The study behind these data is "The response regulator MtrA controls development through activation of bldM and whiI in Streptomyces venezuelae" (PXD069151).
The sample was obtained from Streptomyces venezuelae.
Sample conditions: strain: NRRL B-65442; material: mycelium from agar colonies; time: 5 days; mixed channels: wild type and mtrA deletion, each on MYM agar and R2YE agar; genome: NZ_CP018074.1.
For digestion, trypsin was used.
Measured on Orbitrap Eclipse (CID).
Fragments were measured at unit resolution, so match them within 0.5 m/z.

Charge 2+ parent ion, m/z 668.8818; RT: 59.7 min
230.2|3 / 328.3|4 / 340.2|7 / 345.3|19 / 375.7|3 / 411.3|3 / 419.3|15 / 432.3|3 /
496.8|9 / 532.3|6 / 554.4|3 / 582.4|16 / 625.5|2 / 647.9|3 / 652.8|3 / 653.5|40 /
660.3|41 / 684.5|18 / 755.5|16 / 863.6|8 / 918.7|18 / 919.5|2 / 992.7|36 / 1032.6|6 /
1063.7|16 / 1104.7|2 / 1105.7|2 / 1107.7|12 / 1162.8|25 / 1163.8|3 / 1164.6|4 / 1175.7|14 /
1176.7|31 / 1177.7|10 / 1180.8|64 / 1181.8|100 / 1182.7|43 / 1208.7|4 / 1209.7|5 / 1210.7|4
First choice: (+304.21)-NYAPLEAVR
Reliability: very strong, 99%
Lower-ranked matches: nothing close
Elemental formula: C54[13C]7H98N14[15N]2O17
Precursor error: +1.4 ppm
Intensity explained: 45%
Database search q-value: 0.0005
Order taken from the database: P4-L5
Identified fragments: 345.3 y3 | 684.5 y6 | 755.5 y7 | 918.7 y8 | 419.3 b1 | 582.4 b2 | 653.5 b3 | 863.6 b5 | 992.7 b6 | 1063.7 b7 | 1162.8 b8 | 328.3 y3-NH3 | 554.4 a2 | 625.5 a3 | 660.3 p-H2O++ | 919.5 y8 isotope | 1163.8 b8 isotope